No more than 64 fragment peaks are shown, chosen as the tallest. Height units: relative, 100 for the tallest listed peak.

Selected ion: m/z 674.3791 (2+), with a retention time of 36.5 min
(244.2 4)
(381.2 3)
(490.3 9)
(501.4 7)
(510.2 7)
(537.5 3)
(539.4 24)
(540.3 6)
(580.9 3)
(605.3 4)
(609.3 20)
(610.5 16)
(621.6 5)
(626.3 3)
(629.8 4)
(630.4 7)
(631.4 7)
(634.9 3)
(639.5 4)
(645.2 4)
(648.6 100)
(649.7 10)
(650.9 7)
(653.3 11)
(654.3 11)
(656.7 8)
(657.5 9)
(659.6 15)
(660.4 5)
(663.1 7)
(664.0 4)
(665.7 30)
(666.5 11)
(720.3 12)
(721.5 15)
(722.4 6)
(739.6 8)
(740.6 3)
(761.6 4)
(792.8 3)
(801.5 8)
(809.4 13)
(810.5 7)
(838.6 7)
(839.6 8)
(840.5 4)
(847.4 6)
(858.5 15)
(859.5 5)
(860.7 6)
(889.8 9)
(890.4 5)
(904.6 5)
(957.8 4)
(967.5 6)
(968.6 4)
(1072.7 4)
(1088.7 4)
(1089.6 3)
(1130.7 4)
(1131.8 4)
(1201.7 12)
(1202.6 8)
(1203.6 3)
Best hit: VAALALSIVEYQA (prob. 99%)
Mods: none | Formula: C62H102N14O19 | Neutral mass: 1346.744 Da
Marked peaks: y3 = 381.2; y4 = 510.2; y5 = 609.3; y7 = 809.4; b6 = 539.4; b7 = 626.3; b8 = 739.6; b9 = 838.6; b10 = 967.5; b11 = 1130.7; y8-H2O = 904.6; y10-H2O = 1088.7; b8-H2O = 721.5; prec-H2O²⁺ = 665.7; b6+i = 540.3; b8+i = 740.6; y7+i = 810.5; b10+i = 968.6

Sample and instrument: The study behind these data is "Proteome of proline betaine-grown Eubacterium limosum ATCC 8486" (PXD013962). Sample origin: Eubacterium limosum. Experimental condition: strain: ATCC 8486; material: cells; medium: defined medium with 50 mM proline betaine; treatment: growth substrate proline betaine. Enzymatic digestion was performed using trypsin. Instrument: Orbitrap Fusion. Fragments were measured at unit resolution, so match them within 0.5 m/z.